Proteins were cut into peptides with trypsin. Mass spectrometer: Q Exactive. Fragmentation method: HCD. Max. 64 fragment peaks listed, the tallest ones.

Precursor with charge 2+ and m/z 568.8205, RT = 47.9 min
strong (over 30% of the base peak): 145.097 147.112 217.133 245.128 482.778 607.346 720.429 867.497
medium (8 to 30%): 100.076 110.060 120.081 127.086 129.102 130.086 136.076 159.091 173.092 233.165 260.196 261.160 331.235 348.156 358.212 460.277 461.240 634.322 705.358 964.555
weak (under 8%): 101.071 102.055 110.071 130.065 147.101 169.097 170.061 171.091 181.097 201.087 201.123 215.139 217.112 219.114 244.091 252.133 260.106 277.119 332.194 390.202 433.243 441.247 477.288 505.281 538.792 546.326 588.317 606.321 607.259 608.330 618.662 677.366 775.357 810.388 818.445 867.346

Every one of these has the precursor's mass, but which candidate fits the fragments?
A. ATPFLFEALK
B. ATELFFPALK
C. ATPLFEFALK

Chosen: A (ATPFLFEALK).

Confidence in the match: 99%
Assigned peaks: 102.06 is imm(E), 120.08 is imm(F), 129.10 is y_1-H2O, 130.09 is y_1-NH3, 145.10 is a_2, 147.11 is y_1, 173.09 is b_2, 201.09 is internal EA, 217.13 is internal PF-CO, 233.17 is internal FL-CO, 245.13 is internal PF, 252.13 is b_3-H2O, 260.20 is y_2, 261.16 is internal FL, 277.12 is internal FE, 331.24 is y_3, 348.16 is internal FEA, 358.21 is internal PFL, 390.20 is internal LFE, 460.28 is y_4, 461.24 is internal LFEA, 482.78 is y_8 2+, 505.28 is internal PFLF, 607.35 is y_5, 634.32 is internal PFLFE, 677.37 is b_6, 705.36 is internal PFLFEA, 720.43 is y_6, 867.50 is y_7, 964.56 is y_8